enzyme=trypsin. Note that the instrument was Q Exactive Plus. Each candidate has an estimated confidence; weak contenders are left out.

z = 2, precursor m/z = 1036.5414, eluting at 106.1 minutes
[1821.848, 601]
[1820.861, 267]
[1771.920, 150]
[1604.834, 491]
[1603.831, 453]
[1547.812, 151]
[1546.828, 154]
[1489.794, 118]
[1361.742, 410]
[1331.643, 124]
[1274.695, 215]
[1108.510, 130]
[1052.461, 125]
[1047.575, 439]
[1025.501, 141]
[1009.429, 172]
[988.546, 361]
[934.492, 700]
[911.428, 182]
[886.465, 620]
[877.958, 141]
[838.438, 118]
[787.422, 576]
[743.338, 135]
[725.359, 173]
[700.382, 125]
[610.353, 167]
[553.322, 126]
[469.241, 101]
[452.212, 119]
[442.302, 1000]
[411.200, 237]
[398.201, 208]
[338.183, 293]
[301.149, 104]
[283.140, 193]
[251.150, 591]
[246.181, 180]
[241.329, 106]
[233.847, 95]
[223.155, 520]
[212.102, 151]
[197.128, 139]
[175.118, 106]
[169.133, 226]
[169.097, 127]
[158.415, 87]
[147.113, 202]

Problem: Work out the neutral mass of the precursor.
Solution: From (m/z − 1.00728) × 2 we get 2071.068 Da.

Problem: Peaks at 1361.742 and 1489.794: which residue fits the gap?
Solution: Taking the difference yields 128.052, in agreement with glutamine (Q), residue mass 128.059.

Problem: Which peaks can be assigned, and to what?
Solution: {"147.113": "y1 +K", "246.181": "y2 +V", "442.302": "y4 +PV", "700.382": "y6 +EE", "787.422": "y7 +S", "934.492": "y8 +F", "1047.575": "y9 +L", "1274.695": "y11 +NI", "1361.742": "y12 +S", "1489.794": "y13 +Q", "1546.828": "y14 +G", "1603.831": "y15 +G", "1771.920": "y17 +PA", "886.465": "y17^2", "301.149": "b3 +VSN", "398.201": "b4 +P", "469.241": "b5 +A", "1025.501": "b11", "877.958": "y17-NH3^2", "169.097": "b2-H2O", "283.140": "b3-H2O", "452.212": "b5-NH3", "169.133": "PV-CO internal", "197.128": "PV internal", "212.102": "NP internal", "411.200": "PAGGQ internal", "1604.834": "y15 M+1"}

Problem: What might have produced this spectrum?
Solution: VSNPAGGQSNILFSEEPVVK (99%)